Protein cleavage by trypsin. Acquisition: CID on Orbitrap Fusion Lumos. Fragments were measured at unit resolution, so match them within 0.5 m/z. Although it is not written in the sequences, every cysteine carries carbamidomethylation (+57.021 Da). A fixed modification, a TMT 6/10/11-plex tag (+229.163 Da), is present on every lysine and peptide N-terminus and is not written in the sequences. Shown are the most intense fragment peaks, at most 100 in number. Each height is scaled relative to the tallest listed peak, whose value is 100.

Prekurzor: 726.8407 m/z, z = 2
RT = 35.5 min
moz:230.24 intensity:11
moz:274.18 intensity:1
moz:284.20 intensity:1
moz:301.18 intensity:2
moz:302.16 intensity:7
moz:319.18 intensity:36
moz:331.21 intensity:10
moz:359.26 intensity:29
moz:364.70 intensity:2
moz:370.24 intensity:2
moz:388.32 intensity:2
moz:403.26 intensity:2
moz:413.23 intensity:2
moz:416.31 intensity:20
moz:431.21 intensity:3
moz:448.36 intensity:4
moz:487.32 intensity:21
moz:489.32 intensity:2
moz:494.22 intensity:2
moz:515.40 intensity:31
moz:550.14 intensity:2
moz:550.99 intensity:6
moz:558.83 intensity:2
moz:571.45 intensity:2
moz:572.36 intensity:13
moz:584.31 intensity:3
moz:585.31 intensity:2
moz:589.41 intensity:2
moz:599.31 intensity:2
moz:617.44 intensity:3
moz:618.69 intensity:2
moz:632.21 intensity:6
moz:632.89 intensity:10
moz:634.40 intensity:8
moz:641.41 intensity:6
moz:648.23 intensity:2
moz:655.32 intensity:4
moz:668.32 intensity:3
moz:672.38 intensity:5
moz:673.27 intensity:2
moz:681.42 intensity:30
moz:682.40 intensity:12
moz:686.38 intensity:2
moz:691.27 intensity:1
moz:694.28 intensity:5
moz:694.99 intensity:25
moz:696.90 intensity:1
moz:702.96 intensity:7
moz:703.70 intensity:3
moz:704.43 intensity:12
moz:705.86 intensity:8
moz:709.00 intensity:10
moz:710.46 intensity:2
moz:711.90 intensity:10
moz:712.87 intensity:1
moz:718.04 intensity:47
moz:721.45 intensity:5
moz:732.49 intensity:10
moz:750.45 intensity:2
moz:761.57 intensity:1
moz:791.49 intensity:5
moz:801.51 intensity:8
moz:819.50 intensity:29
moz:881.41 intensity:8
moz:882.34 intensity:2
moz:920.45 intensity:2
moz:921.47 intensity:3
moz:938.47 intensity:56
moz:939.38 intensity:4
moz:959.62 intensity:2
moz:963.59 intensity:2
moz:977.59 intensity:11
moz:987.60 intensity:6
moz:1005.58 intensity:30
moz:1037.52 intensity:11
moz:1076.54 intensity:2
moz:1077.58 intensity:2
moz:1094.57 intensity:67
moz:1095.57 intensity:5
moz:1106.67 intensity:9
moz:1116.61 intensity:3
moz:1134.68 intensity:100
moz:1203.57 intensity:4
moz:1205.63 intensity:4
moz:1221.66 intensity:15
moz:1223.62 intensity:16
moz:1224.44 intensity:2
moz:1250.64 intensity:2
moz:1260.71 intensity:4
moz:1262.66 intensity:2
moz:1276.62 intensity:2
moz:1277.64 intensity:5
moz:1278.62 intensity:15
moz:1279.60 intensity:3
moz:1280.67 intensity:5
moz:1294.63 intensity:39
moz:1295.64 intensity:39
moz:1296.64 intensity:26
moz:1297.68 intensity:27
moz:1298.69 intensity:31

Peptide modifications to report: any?
Negative.

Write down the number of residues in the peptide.
It contains 11 residues.

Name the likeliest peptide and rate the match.
EGVGCSWESGR
Assignment confidence: confident
Not ruled out: none found

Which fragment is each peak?
301.18  y3-H2O
302.16  y3-NH3
319.18  y3
331.21  a1
359.26  b1
416.31  b2
431.21  y4-NH3
448.36  y4
487.32  a3
515.40  b3
572.36  b4
617.44  y5-NH3
634.40  y5
704.43  y6-NH3 or a5
718.04  precursor-H2O(2+)
721.45  y6
732.49  b5
791.49  a6
801.51  b6-H2O
819.50  b6
881.41  y7
882.34  y7 13C
921.47  y8-NH3
938.47  y8
939.38  y8 13C
977.59  a7
987.60  b7-H2O
1005.58  b7
1037.52  y9
1094.57  y10
1095.57  y10 13C
1116.61  b8-H2O
1134.68  b8
1203.57  b9-H2O
1221.66  b9
1260.71  b10-H2O
1278.62  b10
1279.60  b10 13C

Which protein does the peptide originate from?
tRNA-splicing endonuclease subunit Sen54 (TSEN54, Q7Z6J9), residues 273 to 283.